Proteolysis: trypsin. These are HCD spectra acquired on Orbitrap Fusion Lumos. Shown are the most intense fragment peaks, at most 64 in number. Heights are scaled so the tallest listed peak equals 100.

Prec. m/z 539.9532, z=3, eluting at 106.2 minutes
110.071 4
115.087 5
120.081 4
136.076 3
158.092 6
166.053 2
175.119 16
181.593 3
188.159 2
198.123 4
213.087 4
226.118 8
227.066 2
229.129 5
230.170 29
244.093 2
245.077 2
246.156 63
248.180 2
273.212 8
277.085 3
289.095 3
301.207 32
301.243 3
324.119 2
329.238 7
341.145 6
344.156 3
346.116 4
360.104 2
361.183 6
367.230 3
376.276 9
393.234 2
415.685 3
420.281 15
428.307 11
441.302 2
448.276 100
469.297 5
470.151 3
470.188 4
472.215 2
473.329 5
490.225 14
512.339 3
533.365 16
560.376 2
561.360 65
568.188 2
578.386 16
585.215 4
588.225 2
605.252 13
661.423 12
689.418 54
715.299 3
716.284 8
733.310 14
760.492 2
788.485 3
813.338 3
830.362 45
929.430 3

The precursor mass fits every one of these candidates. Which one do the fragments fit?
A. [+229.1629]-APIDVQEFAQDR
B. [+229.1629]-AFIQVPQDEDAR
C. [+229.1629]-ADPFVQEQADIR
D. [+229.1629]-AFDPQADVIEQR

Option: B; peptide: [+229.1629]-AFIQVPQDEDAR. b and y ions that find a matching peak: 2 for A, 14 for B, 2 for C and 3 for D.

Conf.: very high
Identified fragments: 120.081 imm(F); 158.092 y1-NH3+; 175.119 y1+; 198.123 int. PQ-CO; 226.118 int. PQ; 227.066 int. DE-H2O; 229.129 y2-NH3+; 230.170 tag ion; 244.093 int. QD; 245.077 int. DE; 246.156 y2+; 273.212 a1+; 301.207 b1+; 341.145 int. PQD; 344.156 y3-NH3+; 360.104 int. DED; 361.183 y3+; 415.685 y7++; 420.281 a2+; 448.276 b2+; 470.188 int. PQDE; 472.215 y4-H2O+; 490.225 y4+; 533.365 a3+; 561.360 b3+; 585.215 int. PQDED; 588.225 y5-NH3+; 605.252 y5+; 661.423 a4+; 689.418 b4+; 715.299 y6-H2O+; 716.284 y6-NH3+; 733.310 y6+; 760.492 a5+; 788.485 b5+; 813.338 y7-NH3+; 830.362 y7+; 929.430 y8+